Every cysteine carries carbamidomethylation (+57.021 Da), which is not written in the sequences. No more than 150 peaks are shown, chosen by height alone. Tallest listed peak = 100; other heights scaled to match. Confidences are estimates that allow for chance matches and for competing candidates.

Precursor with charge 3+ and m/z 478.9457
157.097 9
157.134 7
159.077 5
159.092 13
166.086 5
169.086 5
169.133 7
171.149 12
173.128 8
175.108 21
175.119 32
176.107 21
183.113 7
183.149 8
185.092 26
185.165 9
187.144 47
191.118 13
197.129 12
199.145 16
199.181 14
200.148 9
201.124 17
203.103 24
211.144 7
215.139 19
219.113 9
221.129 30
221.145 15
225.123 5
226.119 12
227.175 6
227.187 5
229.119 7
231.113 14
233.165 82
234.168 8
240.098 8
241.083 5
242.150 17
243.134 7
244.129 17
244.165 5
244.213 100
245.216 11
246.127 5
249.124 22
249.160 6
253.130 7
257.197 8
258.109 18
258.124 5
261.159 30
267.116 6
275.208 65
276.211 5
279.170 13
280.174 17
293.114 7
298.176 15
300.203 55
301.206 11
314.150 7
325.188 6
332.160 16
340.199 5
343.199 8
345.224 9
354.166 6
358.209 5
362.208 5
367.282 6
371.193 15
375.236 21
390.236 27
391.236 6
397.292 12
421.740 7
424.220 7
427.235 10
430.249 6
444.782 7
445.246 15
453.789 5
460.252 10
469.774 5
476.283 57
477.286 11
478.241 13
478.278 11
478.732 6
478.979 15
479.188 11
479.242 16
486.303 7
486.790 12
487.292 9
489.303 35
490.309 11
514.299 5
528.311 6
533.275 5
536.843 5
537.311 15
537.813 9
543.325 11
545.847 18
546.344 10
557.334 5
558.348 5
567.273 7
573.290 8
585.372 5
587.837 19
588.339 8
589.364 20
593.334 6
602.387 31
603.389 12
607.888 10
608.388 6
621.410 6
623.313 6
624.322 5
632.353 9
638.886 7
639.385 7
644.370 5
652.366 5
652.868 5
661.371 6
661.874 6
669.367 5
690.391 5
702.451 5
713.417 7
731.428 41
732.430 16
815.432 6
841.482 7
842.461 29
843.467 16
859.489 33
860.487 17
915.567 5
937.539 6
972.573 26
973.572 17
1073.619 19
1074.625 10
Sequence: LFTTLQEIVDKK, 99%
Molecular formula: C66H111N15O20
Monoisotopic mass: 1433.8130 Da
Mass error: +1.6 ppm
Explained intensity: 35%
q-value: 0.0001
Protein match: Protein YIPF (EHI_118460, C4LYK7)
Protein positions: 215-226
Observed mass: 1433.815 Da
Order not shown by the fragments: none
Labelled peaks: 233.17 a2+; 234.17 a2+ 13C; 257.20 y2-H2O+; 261.16 b2+; 275.21 y2+; 276.21 y2+ 13C; 325.19 int TLQ-H2O; 343.20 int TLQ; 362.21 b3+; 371.19 int LQE; 390.24 y3+; 391.24 y3+ 13C; 430.25 y7++; 445.25 b4-H2O+; 486.79 y8++; 487.29 y8++ 13C; 489.30 y4+; 490.31 y4+ 13C; 528.31 y9-H2O++; 537.31 y9++; 537.81 y9++ 13C; 587.84 y10++; 588.34 y10++ 13C; 602.39 y5+; 603.39 y5+ 13C; 652.37 y11-H2O++; 652.87 y11-H2O++ 13C; 661.37 y11++; 661.87 y11++ 13C; 713.42 y6-H2O+; 731.43 y6+; 732.43 y6+ 13C; 815.43 b7-H2O+; 841.48 y7-H2O+; 842.46 y7-NH3+; 843.47 y7-NH3+ 13C; 859.49 y7+; 860.49 y7+ 13C; 972.57 y8+; 973.57 y8+ 13C; 1073.62 y9+; 1074.63 y9+ 13C

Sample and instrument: This one is from Entamoeba histolytica HM-1:IMSS. Conditions of this sample: strain: HM-1:IMSS; material: trophozoites; genotype: empty vector (pEhEx-HA mock); treatment: DSP crosslinking; medium: BIS medium; extract: anti-HA co-immunoprecipitation eluate. Cleaved with trypsin. Data were collected on Orbitrap Fusion Lumos.